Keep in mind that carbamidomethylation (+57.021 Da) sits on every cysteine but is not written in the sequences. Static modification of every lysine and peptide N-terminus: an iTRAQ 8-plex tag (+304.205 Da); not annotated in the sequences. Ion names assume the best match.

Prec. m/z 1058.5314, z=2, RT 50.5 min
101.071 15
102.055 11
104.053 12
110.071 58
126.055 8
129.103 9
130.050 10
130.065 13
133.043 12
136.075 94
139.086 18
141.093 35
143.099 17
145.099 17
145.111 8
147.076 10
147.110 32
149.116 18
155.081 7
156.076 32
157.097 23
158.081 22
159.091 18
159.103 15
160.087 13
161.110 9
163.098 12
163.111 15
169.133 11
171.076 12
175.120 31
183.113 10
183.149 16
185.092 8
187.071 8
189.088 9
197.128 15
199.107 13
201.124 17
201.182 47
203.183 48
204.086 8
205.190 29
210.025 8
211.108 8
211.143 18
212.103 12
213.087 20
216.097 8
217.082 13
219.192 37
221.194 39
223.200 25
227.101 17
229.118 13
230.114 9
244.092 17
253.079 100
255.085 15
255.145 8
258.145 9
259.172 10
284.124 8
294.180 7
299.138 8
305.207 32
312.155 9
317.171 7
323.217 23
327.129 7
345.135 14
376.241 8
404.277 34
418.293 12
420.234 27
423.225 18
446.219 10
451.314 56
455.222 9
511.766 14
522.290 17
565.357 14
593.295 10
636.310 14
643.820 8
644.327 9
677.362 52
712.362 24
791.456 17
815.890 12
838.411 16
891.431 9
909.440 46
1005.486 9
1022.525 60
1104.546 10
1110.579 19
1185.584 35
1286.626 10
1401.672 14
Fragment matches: 420.234 (b1), 636.310 (b3), 838.411 (b5), 909.440 (b6), 1022.525 (b7), 1185.584 (b8), 1286.626 (b9), 1401.672 (b10), 211.143 (y2-H2O), 891.431 (b6-H2O), 101.071 (imm(Q)), 136.075 (imm(Y))
Interpretation: DTDTTALYTDQTSLGLP
Estimated probability: 90%
Mods: only the fixed ones
Calculated monoisotopic mass: 2115.0526 Da
Mass error: -2.1 ppm
Matched intensity: 18%
Cleavages seen: 8 of 16
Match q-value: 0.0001
Measured neutral mass: 2115.048 Da
Termini: one end was not made by the enzyme
Order taken from the database: T2-D3, Q11-P17

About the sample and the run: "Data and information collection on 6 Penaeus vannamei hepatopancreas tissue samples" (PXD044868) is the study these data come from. Source species: Penaeus vannamei. Conditions of this sample: material: hepatopancreas; treatment: white spot syndrome virus infection; time: 12 h post infection. Enzymatic digestion was performed using trypsin. Data acquired on Q Exactive HF.